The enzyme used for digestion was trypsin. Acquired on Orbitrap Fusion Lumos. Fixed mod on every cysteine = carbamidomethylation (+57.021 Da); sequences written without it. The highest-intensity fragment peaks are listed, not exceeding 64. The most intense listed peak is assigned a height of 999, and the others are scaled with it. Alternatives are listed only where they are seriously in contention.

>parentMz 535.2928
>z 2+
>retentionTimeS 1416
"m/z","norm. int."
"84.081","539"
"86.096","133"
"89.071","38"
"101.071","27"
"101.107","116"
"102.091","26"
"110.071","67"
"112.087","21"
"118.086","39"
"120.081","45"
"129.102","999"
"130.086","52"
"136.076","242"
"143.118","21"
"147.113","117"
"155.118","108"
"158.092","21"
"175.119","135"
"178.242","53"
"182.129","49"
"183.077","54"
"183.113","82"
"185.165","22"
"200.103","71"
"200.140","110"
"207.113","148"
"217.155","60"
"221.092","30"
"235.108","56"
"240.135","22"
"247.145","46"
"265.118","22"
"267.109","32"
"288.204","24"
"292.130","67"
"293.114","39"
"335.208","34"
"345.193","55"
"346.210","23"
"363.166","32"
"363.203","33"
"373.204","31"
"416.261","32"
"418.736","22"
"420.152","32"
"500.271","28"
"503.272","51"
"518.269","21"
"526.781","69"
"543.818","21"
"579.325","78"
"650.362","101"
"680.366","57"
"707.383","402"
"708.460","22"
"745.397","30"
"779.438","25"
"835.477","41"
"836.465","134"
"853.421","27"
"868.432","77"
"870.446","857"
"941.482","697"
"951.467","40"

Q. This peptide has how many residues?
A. Peptide length = 9 residues.

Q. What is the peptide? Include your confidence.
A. KAYGAYQLR
Confidence: 99%

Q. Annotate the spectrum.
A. 84.081 imm. K-NH3 | 86.096 imm. L/I | 101.071 imm. Q | 101.107 a1 | 112.087 imm. R-NH3 | 136.076 imm. Y | 158.092 y1-NH3 | 175.119 y1 | 182.129 b2-H2O | 183.113 b2-NH3 | 200.140 b2 | 207.113 int(AY-CO) | 221.092 int(YG) | 235.108 int(AY) | 288.204 y2 | 292.130 int(YQ) | 335.208 a3 | 345.193 b3-H2O | 363.166 int(AYQ) | 363.203 b3 | 416.261 y3 | 526.781 precursor-NH3^2+ | 579.325 y4 | 650.362 y5 | 707.383 y6 | 853.421 y7-NH3 | 870.446 y7 | 941.482 y8

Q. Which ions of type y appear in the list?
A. y1, y2, y3, y4, y5, y6, y7 and y8.

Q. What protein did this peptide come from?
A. Energy transducer TonB (CTM59_03910, A0A2M8TMU7), residues 21 to 29; number of other genes with the same peptide: 5.

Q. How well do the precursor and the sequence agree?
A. Theoretical m/z = 535.2931, thus error = -0.5 ppm.